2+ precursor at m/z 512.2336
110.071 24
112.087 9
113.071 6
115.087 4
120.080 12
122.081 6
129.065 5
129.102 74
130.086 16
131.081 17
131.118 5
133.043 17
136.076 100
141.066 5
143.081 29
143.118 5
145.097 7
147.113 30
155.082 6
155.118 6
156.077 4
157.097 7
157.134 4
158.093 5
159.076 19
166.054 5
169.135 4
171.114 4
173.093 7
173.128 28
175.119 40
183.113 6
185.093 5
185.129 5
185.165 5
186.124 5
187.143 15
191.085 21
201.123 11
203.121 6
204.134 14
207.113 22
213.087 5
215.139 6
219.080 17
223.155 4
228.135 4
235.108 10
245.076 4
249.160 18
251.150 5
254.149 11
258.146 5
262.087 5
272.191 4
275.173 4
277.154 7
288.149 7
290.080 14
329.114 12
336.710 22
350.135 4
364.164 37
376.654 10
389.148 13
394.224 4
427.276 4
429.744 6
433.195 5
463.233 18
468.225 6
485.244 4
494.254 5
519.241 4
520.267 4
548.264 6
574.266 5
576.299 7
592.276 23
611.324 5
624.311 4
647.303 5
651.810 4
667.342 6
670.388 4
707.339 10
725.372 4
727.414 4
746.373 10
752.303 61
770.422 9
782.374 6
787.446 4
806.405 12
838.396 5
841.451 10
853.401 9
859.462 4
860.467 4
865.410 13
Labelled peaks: y1-H2O (129.102); y1-NH3 (130.086); a2 (131.081); imm. C(cam) (133.043); b2-H2O (141.066); y1 (147.113); b2 (159.076); y2-H2O (186.124); y2 (204.134); b3-H2O (254.149); y3 (364.164); y6++ (376.654); int C[+57.0215]EV (389.148); y7++ (433.195); y4 (463.233); y5-H2O (574.266); y5 (592.276); y6 (752.303)
Likeliest peptide: ASIC[+57.0215]EVC[+57.0215]GK [very high, 99%]
Mods: carbamidomethylation on C4 and carbamidomethylation on C7
Molecular formula: C40H70N12O15S2
Theoretical neutral mass: 1022.4525 Da
Precursor mass error: +0.1 ppm
Share of listed intensity explained: 33%

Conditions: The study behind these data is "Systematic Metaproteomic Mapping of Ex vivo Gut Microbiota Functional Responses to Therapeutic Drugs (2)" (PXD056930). Experimental condition: organism: human gut metagenome; material: feces (ex vivo cultured gut microbiota). Proteins were cut into peptides with trypsin. Acquisition: HCD on Orbitrap Exploris 480.